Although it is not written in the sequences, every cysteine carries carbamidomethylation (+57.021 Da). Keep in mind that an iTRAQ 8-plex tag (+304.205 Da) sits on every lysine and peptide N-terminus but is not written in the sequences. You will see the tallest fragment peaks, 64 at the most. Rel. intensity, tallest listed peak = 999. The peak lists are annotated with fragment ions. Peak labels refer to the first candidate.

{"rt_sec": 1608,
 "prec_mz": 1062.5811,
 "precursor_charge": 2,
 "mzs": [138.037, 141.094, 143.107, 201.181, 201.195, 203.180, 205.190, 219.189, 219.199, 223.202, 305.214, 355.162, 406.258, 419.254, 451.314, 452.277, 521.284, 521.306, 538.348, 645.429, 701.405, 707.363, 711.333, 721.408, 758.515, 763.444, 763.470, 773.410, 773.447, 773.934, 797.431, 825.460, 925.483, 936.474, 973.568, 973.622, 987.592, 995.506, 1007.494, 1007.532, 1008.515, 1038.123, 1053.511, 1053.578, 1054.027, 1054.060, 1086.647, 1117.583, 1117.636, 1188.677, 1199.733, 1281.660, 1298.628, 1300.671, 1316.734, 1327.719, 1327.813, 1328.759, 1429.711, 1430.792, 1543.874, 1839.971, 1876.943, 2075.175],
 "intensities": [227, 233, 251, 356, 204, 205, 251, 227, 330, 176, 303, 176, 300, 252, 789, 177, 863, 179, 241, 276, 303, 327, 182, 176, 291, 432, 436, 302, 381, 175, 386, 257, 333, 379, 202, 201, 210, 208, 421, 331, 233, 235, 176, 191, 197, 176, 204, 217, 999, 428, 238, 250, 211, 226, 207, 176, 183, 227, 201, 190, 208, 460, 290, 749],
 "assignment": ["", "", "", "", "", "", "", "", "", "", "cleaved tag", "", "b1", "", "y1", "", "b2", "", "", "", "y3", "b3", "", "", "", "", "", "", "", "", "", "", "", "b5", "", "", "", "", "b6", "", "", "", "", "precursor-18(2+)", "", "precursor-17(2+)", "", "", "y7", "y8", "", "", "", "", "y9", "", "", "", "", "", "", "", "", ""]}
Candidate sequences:
#1 TDWTQAPFTASYK (prob. 98%)
Mass error: +15.4 ppm
Explained intensity: 30%

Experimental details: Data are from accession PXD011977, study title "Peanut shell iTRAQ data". Sample from Arachis hypogaea. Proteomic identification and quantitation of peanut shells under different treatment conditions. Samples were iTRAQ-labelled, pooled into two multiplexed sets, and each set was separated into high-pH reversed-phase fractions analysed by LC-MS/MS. Experimental condition: run type: fraction series; material: shell; extract: high-pH reversed-phase peptide fraction; itraq channels: mixed treatment conditions. Proteins were subjected to digestion with trypsin. Mass spectrometer: TripleTOF 5600.